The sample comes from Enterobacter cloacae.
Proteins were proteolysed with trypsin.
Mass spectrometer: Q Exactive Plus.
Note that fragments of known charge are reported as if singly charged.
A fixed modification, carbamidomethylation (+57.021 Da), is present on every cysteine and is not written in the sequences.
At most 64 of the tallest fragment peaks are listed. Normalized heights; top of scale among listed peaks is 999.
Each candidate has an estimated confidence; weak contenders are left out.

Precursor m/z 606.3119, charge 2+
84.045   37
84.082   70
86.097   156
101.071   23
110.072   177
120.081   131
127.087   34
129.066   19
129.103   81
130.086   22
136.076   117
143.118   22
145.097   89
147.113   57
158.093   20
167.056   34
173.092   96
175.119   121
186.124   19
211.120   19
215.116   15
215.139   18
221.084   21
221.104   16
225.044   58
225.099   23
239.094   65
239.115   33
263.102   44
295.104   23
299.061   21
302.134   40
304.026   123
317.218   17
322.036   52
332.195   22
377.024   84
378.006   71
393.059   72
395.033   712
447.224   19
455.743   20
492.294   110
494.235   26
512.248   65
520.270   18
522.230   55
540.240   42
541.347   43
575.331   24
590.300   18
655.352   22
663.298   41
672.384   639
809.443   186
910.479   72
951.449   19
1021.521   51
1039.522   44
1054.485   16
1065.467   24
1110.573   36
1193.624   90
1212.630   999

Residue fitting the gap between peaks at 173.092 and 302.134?
It works out to 129.042, which fits glutamate (E) (residue mass 129.043).

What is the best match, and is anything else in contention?
  TAETHPLTWR: near certain, 99%

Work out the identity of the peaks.
84.045 → immonium E-H2O
86.097 → immonium L/I
110.072 → immonium H
145.097 → a2
158.093 → y1-NH3
173.092 → b2
175.119 → y1
302.134 → b3
455.743 → y7^2
512.248 → a5
520.270 → y8^2
522.230 → b5-H2O
540.240 → b5
575.331 → y4
655.352 → y5-NH3
672.384 → y5
809.443 → y6
1021.521 → y8-H2O
1039.522 → y8
1110.573 → y9

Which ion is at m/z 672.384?
The peak at m/z 672.384 is the ion y5, which here means the last 5 residues (PLTWR), charge 1+.

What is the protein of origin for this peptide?
NADH-quinone oxidoreductase subunit F (DN595_02430, A0AB37VNU4), residues 7 to 16 (not unique: other genes encoding it, 1).

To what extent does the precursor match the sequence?
The error is -0.2 ppm relative to the theoretical m/z of 606.3120.

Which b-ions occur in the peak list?
b2, b3 and b5.